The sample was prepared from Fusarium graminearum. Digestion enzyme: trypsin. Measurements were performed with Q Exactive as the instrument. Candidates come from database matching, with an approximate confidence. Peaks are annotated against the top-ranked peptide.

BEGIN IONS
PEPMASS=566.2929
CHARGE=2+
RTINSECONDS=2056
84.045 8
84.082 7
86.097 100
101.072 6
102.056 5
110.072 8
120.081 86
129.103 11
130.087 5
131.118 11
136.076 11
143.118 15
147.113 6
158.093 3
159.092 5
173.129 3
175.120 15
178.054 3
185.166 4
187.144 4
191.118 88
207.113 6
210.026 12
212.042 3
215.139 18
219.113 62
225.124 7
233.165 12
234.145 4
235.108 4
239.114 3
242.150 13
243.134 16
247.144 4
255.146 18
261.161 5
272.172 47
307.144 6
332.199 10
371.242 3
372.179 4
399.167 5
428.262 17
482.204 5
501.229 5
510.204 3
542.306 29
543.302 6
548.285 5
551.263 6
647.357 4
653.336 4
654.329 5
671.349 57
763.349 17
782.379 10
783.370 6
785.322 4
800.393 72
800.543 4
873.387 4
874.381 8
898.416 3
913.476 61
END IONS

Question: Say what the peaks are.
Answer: 175.120 is y1 +R, 272.172 is y2 +P, 371.242 is y3 +V, 428.262 is y4 +G, 542.306 is y5 +N, 671.349 is y6 +E, 800.393 is y7 +E, 913.476 is y8 +L, 219.113 is b2 +AF, 332.199 is b3 +L, 158.093 is y1-NH3, 255.146 is y2-NH3, 653.336 is y6-H2O, 654.329 is y6-NH3, 782.379 is y7-H2O, 783.370 is y7-NH3, 191.118 is a2, 215.139 is internal LE-CO, 225.124 is internal LE-H2O, 233.165 is internal FL-CO, 243.134 is internal LE, 261.161 is internal FL, 372.179 is internal LEE, 84.045 is imm E-H2O, 86.097 is imm L/I, 102.056 is imm E, 120.081 is imm F

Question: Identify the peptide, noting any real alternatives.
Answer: AFLEENGVPR [0.99]